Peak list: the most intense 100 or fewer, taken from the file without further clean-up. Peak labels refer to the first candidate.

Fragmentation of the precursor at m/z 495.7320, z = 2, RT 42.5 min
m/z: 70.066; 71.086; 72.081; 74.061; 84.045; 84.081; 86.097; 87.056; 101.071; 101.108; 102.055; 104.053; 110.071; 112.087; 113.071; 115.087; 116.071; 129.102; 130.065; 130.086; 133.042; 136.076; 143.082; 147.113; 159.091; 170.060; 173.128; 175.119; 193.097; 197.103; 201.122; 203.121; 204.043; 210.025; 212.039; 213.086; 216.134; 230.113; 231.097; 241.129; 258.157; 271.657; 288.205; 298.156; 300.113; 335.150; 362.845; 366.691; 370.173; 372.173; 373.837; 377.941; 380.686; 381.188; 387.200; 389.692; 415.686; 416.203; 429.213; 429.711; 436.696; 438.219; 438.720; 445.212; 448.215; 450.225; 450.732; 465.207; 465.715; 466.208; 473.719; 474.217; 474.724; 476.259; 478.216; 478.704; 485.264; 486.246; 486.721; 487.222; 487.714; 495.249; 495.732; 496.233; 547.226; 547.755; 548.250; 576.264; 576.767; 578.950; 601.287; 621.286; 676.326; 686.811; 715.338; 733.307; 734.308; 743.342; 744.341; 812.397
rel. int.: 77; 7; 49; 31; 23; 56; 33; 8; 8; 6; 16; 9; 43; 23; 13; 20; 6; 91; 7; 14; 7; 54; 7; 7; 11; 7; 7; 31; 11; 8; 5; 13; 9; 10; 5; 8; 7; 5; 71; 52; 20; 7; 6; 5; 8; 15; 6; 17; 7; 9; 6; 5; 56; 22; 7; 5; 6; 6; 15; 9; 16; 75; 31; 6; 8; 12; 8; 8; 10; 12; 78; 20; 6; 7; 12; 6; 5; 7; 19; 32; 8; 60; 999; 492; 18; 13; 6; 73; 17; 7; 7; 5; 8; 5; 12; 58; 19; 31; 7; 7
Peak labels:
- 70.066: P immonium
- 74.061: a1+
- 112.087: R-NH3 immonium
- 133.042: C(cam) immonium
- 159.091: W immonium
- 213.086: y2-H2O+
- 231.097: y2+
- 241.129: b2-NH3+
- 258.157: b2+
- 370.173: y3-NH3+
- 372.173: b5-NH3++
- 380.686: b5++
- 381.188: b5++ isotope
- 387.200: y3+
- 429.213: b6++
- 429.711: b6++ isotope
- 436.696: y6-NH3++
- 445.212: y6++
- 486.721: parent-H2O++
- 487.222: parent-NH3++
- 495.732: parent++
- 496.233: parent++ isotope
- 547.226: y4+
- 733.307: y5+
- 734.308: y5+ isotope
- 743.342: b5-NH3+
- 744.341: b5-NH3+ isotope
Possible identities:
1. TRWC[Carbamidomethyl]RPD (99%)
Chemical formula: C41H63N15O12S; Theoretical neutral mass: 989.4501 Da; Precursor error: -0.7 ppm; Backbone bonds with an ion: 6 of 6; Specificity: one end was not made by the enzyme; Residues the ladder does not order: none

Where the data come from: The study covers Homo sapiens and Mus musculus. Proteolysis: trypsin. Instrument of acquisition: Q Exactive.